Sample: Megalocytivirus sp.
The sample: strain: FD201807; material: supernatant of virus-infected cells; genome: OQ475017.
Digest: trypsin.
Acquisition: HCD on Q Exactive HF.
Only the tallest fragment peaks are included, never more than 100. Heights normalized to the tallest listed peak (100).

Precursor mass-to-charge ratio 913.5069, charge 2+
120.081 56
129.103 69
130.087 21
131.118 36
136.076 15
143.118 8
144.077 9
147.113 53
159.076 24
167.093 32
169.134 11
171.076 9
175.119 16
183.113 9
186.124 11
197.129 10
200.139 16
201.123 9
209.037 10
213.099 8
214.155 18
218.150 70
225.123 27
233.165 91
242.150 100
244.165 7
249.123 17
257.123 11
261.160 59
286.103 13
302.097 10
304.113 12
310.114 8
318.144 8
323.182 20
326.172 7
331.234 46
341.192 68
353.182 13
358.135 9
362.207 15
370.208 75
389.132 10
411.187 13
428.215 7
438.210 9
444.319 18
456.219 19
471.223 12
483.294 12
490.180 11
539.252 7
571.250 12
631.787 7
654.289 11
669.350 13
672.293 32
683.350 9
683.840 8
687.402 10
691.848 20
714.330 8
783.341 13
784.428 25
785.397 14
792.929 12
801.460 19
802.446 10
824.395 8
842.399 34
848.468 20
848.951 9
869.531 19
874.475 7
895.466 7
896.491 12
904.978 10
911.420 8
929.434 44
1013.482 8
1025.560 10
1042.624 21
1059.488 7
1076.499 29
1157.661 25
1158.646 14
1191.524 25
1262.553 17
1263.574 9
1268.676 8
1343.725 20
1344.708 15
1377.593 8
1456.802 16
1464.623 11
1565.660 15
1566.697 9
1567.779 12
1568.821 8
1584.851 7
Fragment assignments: 147.113 y1, 218.150 y2, 331.234 y3, 444.319 y4, 687.402 y6, 1042.624 y9, 1157.661 y10, 1343.725 y11, 1456.802 y12, 1584.851 y13, 792.929 y13++, 242.150 b2, 370.208 b3, 483.294 b4, 669.350 b5, 1025.560 b8, 691.848 b11++, 129.103 y1-H2O, 130.087 y1-NH3, 200.139 y2-H2O, 201.123 y2-NH3, 784.428 y7-NH3, 225.123 b2-NH3, 353.182 b3-NH3, 214.155 a2, 358.135 internal NNE, 428.215 internal QLE[+57.0215], 471.223 internal LNNE
Possible peptides:
* LQQLE[+57.0215]DKLNNELLAK (90%)
Modifications: carbamidomethylation on E5
Calculated mass: 1824.9945 Da
Mass error: +2.6 ppm
Bonds covered: 11 of 14
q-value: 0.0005
Protein's organism: Bos taurus
Order not fixed by the main ion series: L1-Q2, K7-L8, N10-E11